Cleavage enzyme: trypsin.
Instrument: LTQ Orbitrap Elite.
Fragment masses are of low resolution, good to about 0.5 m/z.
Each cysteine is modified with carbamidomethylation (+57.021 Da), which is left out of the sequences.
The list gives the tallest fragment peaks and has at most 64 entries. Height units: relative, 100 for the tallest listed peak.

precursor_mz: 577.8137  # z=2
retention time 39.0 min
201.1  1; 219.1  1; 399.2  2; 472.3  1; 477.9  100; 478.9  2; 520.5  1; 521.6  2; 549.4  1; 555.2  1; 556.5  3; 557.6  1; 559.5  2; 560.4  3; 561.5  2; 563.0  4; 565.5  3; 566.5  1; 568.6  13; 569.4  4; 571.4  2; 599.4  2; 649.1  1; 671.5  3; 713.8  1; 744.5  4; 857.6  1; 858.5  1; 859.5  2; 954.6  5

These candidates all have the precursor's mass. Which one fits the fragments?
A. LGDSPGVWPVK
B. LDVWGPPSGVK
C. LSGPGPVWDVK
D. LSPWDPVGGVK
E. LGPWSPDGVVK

Best fit: D
Looking at matched b and y ions, we get 1 for A, 2 for B, 4 for C, 8 for D and 1 for E.

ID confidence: 99%
Ion assignments: y6 (556.5); y7 (671.5); y9 (954.6); y9++ (477.9); y10++ (521.6); b5 (599.4); p-H2O++ (568.6); y6 iso1 (557.6)